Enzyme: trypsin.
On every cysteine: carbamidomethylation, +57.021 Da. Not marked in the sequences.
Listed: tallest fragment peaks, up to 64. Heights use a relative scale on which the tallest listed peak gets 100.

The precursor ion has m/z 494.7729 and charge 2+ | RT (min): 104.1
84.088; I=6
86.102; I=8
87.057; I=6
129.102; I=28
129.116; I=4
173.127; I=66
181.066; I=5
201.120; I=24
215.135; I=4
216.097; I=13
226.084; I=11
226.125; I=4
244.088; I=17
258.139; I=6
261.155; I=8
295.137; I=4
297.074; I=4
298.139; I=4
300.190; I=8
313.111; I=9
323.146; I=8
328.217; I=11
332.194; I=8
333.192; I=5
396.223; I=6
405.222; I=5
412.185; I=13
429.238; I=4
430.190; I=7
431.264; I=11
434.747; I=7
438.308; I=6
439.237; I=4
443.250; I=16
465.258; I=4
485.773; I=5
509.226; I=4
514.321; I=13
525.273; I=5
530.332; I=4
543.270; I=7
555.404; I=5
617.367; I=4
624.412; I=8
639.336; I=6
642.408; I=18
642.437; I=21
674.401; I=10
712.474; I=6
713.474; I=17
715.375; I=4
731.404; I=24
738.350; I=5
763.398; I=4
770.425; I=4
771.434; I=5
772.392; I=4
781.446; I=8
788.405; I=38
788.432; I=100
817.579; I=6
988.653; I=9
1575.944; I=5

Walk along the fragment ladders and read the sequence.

The 2+ precursor at m/z 494.7729 corresponds to a neutral mass of 987.531 Da.

Beginning at water plus a proton (19.018), read the y ions from the C-terminus:
y2 261.155: +242.137 = a mass that would fit E + L/I, or K + N
y3 332.194: +71.039 = A
y4 431.264: +99.070 = V
y5 530.332: +99.068 = V
y6 617.367: +87.035 = S
y 731.404: +114.037 = maybe N, or G + G
y 788.432: +57.028 = G
Last y ion to MH+: 200.11 = a mass that would fit L/I + S, or T + V

That gives {200.11}G{114.037}SVVA{242.137}; these steps do not settle the rest.

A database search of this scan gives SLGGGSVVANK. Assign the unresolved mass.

SL accounts for the 200.11 gap (calc. 200.116).
GG accounts for the 114.037 gap (calc. 114.043).
NK accounts for the 242.137 gap (calc. 242.138).
The peptide's calculated mass is 987.535 Da.

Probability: 99%
Fragment ions: imm N (87.057) | y1-H2O (129.102) | a2 (173.127) | b2 (201.120) | y2 (261.155) | y3 (332.194) | y4 (431.264) | p-H2O++ (485.773) | y5 (530.332) | y6 (617.367) | b8-H2O (639.336) | y8 (731.404) | y9-H2O (770.425) | y9 (788.432)